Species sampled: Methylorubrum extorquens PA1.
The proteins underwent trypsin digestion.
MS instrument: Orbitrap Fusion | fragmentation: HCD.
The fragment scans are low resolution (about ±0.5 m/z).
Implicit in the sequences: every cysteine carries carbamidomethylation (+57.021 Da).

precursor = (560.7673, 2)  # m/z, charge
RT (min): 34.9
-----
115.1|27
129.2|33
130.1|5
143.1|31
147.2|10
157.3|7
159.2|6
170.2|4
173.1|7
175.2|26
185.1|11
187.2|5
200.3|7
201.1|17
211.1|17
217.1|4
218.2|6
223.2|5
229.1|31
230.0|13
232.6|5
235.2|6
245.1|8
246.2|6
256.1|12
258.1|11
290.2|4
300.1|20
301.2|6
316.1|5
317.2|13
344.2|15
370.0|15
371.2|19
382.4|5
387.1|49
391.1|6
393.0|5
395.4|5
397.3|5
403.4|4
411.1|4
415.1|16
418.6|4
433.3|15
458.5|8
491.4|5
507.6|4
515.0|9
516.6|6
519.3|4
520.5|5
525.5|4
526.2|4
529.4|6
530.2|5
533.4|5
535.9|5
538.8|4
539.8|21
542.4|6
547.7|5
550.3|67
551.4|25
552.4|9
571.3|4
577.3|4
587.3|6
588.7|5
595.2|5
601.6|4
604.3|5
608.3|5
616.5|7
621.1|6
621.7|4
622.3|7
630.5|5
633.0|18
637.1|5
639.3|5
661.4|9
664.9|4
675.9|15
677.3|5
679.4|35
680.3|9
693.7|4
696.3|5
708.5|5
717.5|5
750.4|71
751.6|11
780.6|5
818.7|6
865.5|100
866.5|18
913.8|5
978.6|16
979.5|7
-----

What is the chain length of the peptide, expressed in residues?
10 residues in total.

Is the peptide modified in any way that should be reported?
No modification to report.

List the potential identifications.
AALDAEYPDR (almost certain, 99%)

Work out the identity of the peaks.
865.5 (y7+), 750.4 (y6+), 550.3 (y4+), 387.1 (y3+), 679.4 (y5+), 143.1 (b2+), 115.1 (a2+), 175.2 (y1+), 551.4 (y4+ 13C), 371.2 (b4+), 866.5 (y7+ 13C), 978.6 (y8+), 433.3 (y7++), 751.6 (y6+ 13C), 680.3 (y5+ 13C), 661.4 (y5-H2O+), 979.5 (y8+ 13C), 571.3 (b6+), 290.2 (y2+)

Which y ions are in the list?
y1, y2, y3, y4, y5, y6, y7 and y8.

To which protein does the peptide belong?
Maltokinase (treS, A0A1S1P8L9), residues 233 to 242.